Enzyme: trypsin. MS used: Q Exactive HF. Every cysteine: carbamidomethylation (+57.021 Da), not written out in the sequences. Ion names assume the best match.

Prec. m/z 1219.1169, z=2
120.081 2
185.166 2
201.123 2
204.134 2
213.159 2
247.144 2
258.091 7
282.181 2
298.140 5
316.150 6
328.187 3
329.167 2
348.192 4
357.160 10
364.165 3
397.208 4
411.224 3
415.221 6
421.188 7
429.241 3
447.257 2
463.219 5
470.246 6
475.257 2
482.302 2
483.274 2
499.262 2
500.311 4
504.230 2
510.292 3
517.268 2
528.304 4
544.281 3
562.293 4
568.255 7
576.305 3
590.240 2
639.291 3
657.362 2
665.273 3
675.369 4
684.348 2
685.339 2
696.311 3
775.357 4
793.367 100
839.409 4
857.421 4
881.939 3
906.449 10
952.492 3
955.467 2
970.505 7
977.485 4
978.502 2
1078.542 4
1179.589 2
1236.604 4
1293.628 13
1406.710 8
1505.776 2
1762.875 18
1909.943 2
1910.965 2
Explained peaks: 793.37 (y8), 1762.88 (y18), 1293.63 (y14), 357.16 (internal PCV), 906.45 (y9), 1406.71 (y15), 568.26 (y5), 421.19 (y4), 258.09 (internal PC), 415.22 (b4), 470.25 (internal PCVL), 316.15 (internal LDS), 463.22 (internal DSLF), 298.14 (internal LDS-H2O), 397.21 (b4-H2O), 500.31 (a5), 1236.60 (y13), 977.49 (y10), 348.19 (internal SLF), 528.30 (b5), 675.37 (b6), 1078.54 (y11), 364.17 (y3), 328.19 (b3), 881.94 (y18++), 696.31 (y7), 510.29 (b5-H2O), 639.29 (y6), 1179.59 (y12), 120.08 (F immonium), 213.16 (b2), 201.12 (internal SL), 657.36 (b6-H2O), 185.17 (a2), 1505.78 (y16), 590.24 (internal PGAFGC), 504.23 (internal FPCV), 204.13 (y2), 955.47 (y19++), 1909.94 (y19), 282.18 (internal AIP)
Peptide matches: {"VLDSLFPCVLGGTTAIPGAFGCGK": 0.99}
Elemental formula: C109H173N27O32S2 | Calculated monoisotopic mass: 2436.2181 Da | Mass error: +0.5 ppm | Observed mass: 2436.219 Da